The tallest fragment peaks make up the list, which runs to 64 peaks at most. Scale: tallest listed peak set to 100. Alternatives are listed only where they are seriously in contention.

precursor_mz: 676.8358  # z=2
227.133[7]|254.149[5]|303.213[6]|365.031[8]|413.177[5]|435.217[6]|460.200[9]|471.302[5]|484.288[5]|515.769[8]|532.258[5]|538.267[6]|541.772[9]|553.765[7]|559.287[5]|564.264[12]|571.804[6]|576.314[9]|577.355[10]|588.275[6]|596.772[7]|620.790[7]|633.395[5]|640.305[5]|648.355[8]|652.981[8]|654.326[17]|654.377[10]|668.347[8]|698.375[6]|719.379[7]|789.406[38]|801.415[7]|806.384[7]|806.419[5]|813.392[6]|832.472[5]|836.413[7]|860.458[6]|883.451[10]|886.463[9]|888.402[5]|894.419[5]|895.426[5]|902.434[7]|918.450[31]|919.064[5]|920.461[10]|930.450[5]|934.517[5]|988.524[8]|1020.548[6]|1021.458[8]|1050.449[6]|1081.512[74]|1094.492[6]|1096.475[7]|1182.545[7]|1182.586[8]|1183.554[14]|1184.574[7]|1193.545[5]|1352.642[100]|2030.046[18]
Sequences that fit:
  [Carbamidomethyl]-LTYEIEDEKR, 85%
  another sequence or form, 15%
Matched intensity: 29%
Backbone bonds with an ion: 6 of 9
Source protein: Desmoplakin (Dsp, E9Q557)
Location: 1126-1135
Taxon: Mus musculus
Neutral mass: 1351.657 Da
Stretches of unproven order: I5-E6, D7-E8, K9-R10
Peak annotations: 254.149 b2-H2O, 303.213 y2, 435.217 b3, 532.258 y8-H2O++, 564.264 b4, 789.406 y6, 806.384 b6, 918.450 y7, 1050.449 b8, 1081.512 y8, 1182.545 y9

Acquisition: Species sampled: Mus musculus. The study asks how loss of LRRC23, a protein needed to stabilise the sperm axoneme, changes the sperm proteome. Whole sperm from Lrrc23 wild-type and knockout mice were compared by label-free proteomics, one run per genotype. The sample: material: sperm; genotype: wild type; extract: urea lysate, trypsin digest. Digested with trypsin. These spectra were measured on timsTOF Pro.